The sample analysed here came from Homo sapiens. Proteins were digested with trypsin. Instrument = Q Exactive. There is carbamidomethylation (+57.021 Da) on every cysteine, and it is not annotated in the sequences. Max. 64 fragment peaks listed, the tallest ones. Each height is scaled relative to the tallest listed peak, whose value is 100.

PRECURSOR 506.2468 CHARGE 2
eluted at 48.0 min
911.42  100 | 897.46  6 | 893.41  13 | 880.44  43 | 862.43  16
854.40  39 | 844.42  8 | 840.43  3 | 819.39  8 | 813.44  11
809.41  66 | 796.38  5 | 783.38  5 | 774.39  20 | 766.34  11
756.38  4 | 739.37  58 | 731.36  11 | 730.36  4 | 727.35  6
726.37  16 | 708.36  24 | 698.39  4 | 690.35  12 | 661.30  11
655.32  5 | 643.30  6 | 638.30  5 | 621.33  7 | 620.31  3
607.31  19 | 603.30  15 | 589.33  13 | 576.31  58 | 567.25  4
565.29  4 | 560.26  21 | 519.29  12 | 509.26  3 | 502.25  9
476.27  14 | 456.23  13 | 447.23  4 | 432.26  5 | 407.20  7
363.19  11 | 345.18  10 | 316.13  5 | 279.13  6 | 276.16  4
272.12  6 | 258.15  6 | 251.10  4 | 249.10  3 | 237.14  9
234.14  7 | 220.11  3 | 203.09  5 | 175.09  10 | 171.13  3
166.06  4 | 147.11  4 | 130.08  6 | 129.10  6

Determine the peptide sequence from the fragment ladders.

The precursor's neutral mass is 1010.479 Da, given m/z 506.2468 and charge 2+.

y series, read from the C-terminus, beginning at water plus a proton (19.018):
y1 147.11: +128.09 = K
y2 234.14: +87.03 = S
y3 363.19: +129.05 = maybe E
y4 476.27: +113.08 = L/I
y5 607.31: +131.04 = M
y6 708.36: +101.05 = T
y7 809.41: +101.05 = T
y8 880.44: +71.03 = A
Whole peptide (MH+) minus the last y ion: 131.05 = M

These steps get as far as MATTML[129.05]SK, leaving the gaps open. Each L may be isoleucine.

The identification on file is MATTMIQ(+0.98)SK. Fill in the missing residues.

129.05 Da is Q(+0.98), whose residues add up to 129.043.
The whole peptide comes to 1010.478 Da, against 1010.479 measured.

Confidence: firm
Labelled peaks: y1-H2O 129.10, y1 147.11, a2 175.09, b2 203.09, y2 234.14, y3-H2O 345.18, y3 363.19, TTMI internal 447.23, y4 476.27, y5 607.31, y6-H2O 690.35, y6 708.36, y7 809.41, y8-H2O 862.43, y8 880.44